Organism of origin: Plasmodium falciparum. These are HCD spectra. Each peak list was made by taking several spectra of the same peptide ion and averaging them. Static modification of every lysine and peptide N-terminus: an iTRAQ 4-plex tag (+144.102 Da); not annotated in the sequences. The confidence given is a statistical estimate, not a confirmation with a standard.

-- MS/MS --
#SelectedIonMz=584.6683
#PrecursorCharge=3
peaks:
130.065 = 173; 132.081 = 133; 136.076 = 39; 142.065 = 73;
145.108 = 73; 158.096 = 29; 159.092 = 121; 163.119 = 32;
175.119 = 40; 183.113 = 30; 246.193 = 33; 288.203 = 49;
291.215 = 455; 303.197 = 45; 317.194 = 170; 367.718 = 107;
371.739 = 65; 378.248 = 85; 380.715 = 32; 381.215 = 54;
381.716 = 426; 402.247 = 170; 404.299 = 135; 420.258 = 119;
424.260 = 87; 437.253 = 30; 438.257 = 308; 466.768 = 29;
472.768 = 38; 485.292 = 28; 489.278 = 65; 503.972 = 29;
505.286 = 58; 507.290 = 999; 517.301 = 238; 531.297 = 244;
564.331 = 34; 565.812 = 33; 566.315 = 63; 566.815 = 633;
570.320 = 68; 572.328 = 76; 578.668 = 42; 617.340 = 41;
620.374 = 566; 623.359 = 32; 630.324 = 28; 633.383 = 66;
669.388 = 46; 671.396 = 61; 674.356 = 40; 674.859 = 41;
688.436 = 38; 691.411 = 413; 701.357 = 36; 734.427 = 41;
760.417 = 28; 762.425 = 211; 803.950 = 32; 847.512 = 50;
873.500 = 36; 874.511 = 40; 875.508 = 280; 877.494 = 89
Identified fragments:
y3	507.290
b7++	566.815
y4	620.374
y1	291.215
b4++	381.716
y5	691.411
b5++	438.257
b5	875.508
b6++	531.297
b4	762.425
b3++	317.194
y2-H2O	402.247
imm. W	159.092
y2	420.258
y6	877.494
tag ion	145.108
b3	633.383
y3-H2O	489.278
a5	847.512
prec-H2O+++	578.668
a4	734.427
b8++	623.359
Best match: KSEELWAISEK (99%)
Mods: only the fixed ones
Calculated mass: 1750.9831 Da
Stretches of unproven order: K1-E3